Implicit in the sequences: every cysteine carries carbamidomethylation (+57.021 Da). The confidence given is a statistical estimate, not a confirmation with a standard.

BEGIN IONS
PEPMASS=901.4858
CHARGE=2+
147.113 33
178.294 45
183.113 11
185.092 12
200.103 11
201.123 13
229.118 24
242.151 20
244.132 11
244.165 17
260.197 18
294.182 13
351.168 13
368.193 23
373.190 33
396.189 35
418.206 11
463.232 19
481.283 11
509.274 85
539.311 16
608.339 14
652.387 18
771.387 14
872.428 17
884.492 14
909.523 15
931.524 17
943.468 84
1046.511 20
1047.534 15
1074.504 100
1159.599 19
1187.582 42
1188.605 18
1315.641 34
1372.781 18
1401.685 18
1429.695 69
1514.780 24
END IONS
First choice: [-17.0265]-QARPTYATAMLQNLLK
Conf.: near certain, 99%
Modifications: cyclisation to pyroglutamate on the N-terminus
Precursor mass error: +0.8 ppm
Share of listed intensity explained: 51%
Bonds covered: 9 of 15
Matched peaks: 147.113 (y1), 242.151 (int LQ), 244.132 (int ATA), 260.197 (y2), 373.190 (int MLQ), 463.232 (b9-H2O++), 771.387 (b7), 872.428 (b8), 943.468 (b9), 1046.511 (a10), 1074.504 (b10), 1159.599 (a11), 1187.582 (b11), 1315.641 (b12), 1429.695 (b13)

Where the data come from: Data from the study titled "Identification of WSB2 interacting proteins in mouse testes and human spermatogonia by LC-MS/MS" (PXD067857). The study's record names Homo sapiens and Mus musculus. Sample details: material: testis lysate; treatment: anti-WSB2 pull-down. The proteins underwent trypsin digestion. Acquisition was done on Orbitrap Fusion Lumos. Fragments with a clear isotope pattern were recalculated as singly charged ions.